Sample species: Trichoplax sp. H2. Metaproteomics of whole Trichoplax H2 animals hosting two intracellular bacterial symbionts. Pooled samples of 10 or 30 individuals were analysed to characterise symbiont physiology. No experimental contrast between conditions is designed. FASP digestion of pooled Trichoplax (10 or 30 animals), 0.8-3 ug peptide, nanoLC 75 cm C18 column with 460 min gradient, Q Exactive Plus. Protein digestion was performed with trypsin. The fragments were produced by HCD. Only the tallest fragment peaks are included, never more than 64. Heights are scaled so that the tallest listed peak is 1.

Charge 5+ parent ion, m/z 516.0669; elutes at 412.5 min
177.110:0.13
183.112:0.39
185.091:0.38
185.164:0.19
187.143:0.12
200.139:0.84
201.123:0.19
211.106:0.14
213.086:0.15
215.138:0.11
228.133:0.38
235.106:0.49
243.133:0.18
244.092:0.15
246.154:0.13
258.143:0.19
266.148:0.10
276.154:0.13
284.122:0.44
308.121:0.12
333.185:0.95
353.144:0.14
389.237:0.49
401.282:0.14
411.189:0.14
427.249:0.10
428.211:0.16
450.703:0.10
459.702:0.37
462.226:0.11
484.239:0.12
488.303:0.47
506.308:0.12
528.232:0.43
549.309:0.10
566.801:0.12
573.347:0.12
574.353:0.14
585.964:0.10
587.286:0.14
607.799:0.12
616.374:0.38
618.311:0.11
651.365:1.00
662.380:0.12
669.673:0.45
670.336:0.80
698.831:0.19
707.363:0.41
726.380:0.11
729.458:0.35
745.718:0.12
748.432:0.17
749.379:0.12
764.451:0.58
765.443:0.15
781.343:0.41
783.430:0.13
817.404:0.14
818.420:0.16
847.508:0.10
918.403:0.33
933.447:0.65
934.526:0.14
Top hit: NLNDLFRPPIDLIHHGDFESAR, probability 99%
Modifications: none | Chemical formula: C115H174N34O34 | Precursor error: +1.9 ppm | Bond coverage: 11 of 21 | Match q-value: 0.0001
Peaks accounted for: 200.14: a2; 211.11: b2-NH3; 228.13: b2; 246.15: y2; 333.19: y3; 450.70: y8-H2O++; 459.70: y8++; 462.23: y4; 528.23: y9++; 669.67: y17+++; 698.83: y12++; 707.36: y18+++; 745.72: y19+++; 781.34: y7; 918.40: y8